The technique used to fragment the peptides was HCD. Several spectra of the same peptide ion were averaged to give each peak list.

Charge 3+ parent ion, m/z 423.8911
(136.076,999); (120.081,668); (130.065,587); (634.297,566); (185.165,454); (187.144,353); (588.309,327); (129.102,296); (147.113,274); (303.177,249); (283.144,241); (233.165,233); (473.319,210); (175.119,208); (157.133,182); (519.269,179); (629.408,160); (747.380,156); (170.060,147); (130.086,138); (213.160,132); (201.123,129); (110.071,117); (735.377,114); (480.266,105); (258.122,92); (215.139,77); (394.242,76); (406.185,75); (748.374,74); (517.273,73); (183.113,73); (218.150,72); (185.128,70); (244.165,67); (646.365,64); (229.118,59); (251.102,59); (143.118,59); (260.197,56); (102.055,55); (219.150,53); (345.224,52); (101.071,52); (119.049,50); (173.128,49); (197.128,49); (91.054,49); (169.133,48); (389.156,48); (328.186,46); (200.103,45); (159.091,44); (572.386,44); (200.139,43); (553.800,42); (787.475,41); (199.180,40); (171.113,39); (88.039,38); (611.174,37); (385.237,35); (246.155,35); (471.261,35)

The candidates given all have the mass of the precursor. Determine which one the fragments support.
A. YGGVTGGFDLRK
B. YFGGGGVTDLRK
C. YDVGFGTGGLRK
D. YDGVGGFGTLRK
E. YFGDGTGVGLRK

E, sequence YFGDGTGVGLRK.

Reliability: very strong
Annotated peaks: 147.113: y1; 473.319: y4; 572.386: y5; 629.408: y6; 787.475: y8; 394.242: y8^2+; 480.266: y10^2+; 553.800: y11^2+; 129.102: y1-H2O; 130.086: y1-NH3; 200.139: y3-NH3^2+; 385.237: y8-H2O^2+; 471.261: y10-H2O^2+; 283.144: a2; 88.039: imm D; 120.081: imm F; 136.076: imm Y